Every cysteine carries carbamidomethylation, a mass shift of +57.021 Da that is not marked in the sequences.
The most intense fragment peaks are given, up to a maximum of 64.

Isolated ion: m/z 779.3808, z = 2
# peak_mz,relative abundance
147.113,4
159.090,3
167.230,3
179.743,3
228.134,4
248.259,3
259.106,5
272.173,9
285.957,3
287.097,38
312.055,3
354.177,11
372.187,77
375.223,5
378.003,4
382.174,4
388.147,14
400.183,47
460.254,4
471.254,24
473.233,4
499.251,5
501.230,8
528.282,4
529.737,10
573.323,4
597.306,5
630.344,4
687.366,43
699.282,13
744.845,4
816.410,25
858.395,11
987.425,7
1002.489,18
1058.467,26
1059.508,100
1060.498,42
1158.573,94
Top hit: N(deam)GGGIVGWEGGPTDLK 0.95
Molecular formula: C68H104N18O24; Calculated mass: 1556.7471 Da; Precursor mass error: -0.0 ppm; Intensity explained: 73%; Backbone bonds with an ion: 10 of 15; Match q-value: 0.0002; From protein: Pescadillo homolog (lpd-7, Q95Y89); Location: 336-351; Measured neutral mass: 1556.747 Da; Order not shown by the fragments: N1-G4, P12-T13, D14-L15
Peak identities:
y1	147.113
immonium W	159.090
internal-GGI	228.134
a4	259.106
b4	287.097
a5	372.187
y3	375.223
b5-H2O	382.174
b5	400.183
a6	471.254
b6	499.251
y5	573.323
y6	630.344
y7	687.366
y8	816.410
y9	1002.489
y10	1059.508
y11	1158.573

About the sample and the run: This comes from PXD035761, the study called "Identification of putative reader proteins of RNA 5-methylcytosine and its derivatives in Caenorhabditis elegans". The sample originates from Caenorhabditis elegans. Experimental condition: material: whole worm lysate, RNA bait pulldown; time: gravid adult; medium: NGM plates with E. coli HB101. The peptides result from digestion with trypsin. Instrument of acquisition: Q Exactive. Multiply charged fragments may be listed at their singly charged m/z, since the data were charge-deconvoluted.